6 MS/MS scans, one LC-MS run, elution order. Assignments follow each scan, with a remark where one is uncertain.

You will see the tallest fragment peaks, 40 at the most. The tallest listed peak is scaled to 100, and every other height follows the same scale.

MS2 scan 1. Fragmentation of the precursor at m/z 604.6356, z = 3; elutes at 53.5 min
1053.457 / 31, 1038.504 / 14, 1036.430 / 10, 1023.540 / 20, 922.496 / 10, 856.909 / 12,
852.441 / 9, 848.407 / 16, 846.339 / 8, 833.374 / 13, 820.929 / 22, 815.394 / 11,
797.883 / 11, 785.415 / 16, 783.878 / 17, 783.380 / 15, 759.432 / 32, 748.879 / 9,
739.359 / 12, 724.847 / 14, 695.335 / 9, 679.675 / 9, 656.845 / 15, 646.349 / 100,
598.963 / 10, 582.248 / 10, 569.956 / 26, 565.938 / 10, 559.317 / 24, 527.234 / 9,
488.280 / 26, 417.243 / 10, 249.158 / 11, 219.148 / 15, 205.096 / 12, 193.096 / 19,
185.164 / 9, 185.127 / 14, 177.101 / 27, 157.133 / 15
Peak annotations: 417.243 -> y3 | 488.280 -> y4 | 559.317 -> y5 | 646.349 -> y6 | 759.432 -> y7 | 922.496 -> y8 | 783.380 -> y14^2+ | 856.909 -> y15^2+ | 833.374 -> b7 | 1053.457 -> b9 | 527.234 -> b9^2+ | 1036.430 -> b9-NH3 | 219.148 -> a2 | 598.963 -> parent-NH3^3+ | 783.878 -> y14^2+ isotope
Likeliest peptide: VFDK[Carbamidomethyl]DGNGYISAAELR (confidence 0.25); else VFDKD[Carbamidomethyl]GNGYISAAELR (confidence 0.20); else VFD[Carbamidomethyl]KDGNGYISAAELR (confidence 0.20)
Localization is not certain.

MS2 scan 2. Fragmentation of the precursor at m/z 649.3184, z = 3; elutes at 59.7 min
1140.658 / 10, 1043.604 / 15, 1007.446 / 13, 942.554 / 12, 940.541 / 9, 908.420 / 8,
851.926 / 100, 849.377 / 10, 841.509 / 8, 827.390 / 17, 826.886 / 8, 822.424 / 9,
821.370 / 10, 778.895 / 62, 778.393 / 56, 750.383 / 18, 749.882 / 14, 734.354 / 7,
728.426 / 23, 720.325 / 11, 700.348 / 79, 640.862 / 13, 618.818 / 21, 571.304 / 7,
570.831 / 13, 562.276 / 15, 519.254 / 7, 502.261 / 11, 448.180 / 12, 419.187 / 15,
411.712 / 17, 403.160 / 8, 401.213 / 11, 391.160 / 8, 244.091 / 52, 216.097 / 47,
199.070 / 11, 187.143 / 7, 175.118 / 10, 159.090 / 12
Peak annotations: 175.118 -> y1 | 822.424 -> y7 | 411.712 -> y7^2+ | 562.276 -> y10^2+ | 618.818 -> y11^2+ | 700.348 -> y12^2+ | 749.882 -> y13^2+ | 778.393 -> y14^2+ | 851.926 -> y15^2+ | 244.091 -> b2 | 391.160 -> b3 | 448.180 -> b4 | 1007.446 -> y9-NH3 | 216.097 -> a2 | 750.383 -> y13^2+ isotope | 778.895 -> y14^2+ isotope
Likeliest peptide: [Carbamidomethyl]-GEFGVYLVSDGSSRPYR (confidence 0.65); else GE[Carbamidomethyl]FGVYLVSDGSSRPYR (confidence 0.05)
Localization is not certain.

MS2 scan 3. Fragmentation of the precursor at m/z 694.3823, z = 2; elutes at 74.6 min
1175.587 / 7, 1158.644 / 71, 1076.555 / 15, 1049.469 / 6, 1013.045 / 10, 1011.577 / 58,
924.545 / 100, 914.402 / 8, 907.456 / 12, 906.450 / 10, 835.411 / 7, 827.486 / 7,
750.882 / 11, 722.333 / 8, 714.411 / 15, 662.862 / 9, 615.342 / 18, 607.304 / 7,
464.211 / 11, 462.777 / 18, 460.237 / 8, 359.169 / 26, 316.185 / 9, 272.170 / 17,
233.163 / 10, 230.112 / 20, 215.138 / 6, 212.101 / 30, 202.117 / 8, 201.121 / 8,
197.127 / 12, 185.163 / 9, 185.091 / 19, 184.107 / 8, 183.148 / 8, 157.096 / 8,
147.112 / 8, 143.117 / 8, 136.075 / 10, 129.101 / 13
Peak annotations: 272.170 -> y2 | 615.342 -> y5 | 714.411 -> y6 | 827.486 -> y7 | 924.545 -> y8 | 462.777 -> y8^2+ | 1011.577 -> y9 | 1158.644 -> y10 | 230.112 -> b2 | 464.211 -> b4 | 212.101 -> b2-H2O | 359.169 -> b3-H2O | 202.117 -> a2 | 157.096 -> int SP-CO | 185.091 -> int SP | 197.127 -> int TL-H2O | 201.121 -> int VT | 215.138 -> int TL
Likeliest peptide: [Carbamidomethyl]-ATFSPIVTLEPR (confidence 0.65)

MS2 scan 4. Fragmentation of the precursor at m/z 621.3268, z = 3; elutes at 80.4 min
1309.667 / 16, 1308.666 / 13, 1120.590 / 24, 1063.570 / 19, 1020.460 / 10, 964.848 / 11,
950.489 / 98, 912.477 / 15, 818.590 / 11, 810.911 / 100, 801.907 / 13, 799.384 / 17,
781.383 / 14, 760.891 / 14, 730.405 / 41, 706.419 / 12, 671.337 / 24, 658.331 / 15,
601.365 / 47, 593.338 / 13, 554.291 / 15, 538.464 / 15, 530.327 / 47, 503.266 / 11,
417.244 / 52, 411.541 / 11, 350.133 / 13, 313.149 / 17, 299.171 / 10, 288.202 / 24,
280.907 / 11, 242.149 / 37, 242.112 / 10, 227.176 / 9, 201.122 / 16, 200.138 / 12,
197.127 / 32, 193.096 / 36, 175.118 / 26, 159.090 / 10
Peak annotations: no ion series assigned
Likeliest peptide: no reliable match

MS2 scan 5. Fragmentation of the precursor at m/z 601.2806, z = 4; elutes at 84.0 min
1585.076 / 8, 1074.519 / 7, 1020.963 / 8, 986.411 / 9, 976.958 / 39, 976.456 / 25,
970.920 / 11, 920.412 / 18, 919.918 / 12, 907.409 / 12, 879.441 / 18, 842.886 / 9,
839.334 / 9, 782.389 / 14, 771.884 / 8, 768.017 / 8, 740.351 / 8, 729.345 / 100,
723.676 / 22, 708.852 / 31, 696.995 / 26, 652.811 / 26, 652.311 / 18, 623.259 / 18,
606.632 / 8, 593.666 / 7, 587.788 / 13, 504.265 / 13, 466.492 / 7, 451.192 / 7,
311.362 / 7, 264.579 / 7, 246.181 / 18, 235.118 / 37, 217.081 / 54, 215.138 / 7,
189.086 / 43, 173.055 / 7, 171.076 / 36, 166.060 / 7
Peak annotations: 246.181 -> y2 | 504.265 -> y4 | 879.441 -> y7 | 587.788 -> y9^2+ | 652.311 -> y10^2+ | 708.852 -> y11^2+ | 782.389 -> y12^2+ | 919.918 -> y14^2+ | 976.456 -> y15^2+ | 696.995 -> y16^3+ | 729.345 -> y17^3+ | 217.081 -> b2 | 451.192 -> b4 | 839.334 -> b7 | 189.086 -> a2 | 235.118 -> int PH | 623.259 -> int PHLC[Carbamidomethyl]D | 652.811 -> y10^2+ isotope | 976.958 -> y15^2+ isotope
Likeliest peptide: TDPHLC[Carbamidomethyl]DFLETH[Carbamidomethyl]FLDEEVK (confidence 0.70)

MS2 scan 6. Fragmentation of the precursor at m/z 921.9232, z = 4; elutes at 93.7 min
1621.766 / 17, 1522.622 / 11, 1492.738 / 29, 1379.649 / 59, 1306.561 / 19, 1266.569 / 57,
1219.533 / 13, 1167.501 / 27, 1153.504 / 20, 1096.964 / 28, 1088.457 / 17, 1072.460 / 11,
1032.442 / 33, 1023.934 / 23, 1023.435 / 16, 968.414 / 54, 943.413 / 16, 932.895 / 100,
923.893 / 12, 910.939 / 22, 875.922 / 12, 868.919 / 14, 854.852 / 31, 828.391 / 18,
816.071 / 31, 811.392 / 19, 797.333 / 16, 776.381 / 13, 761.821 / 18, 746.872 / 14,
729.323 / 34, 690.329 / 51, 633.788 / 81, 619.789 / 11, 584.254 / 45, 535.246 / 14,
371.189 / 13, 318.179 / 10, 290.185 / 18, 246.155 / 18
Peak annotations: no ion series assigned
Likeliest peptide: no reliable match

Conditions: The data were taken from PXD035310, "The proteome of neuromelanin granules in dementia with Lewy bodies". The sample originates from Homo sapiens. The peptides result from digestion with trypsin. MS2 spectra: HCD, acquired on Orbitrap Fusion Lumos.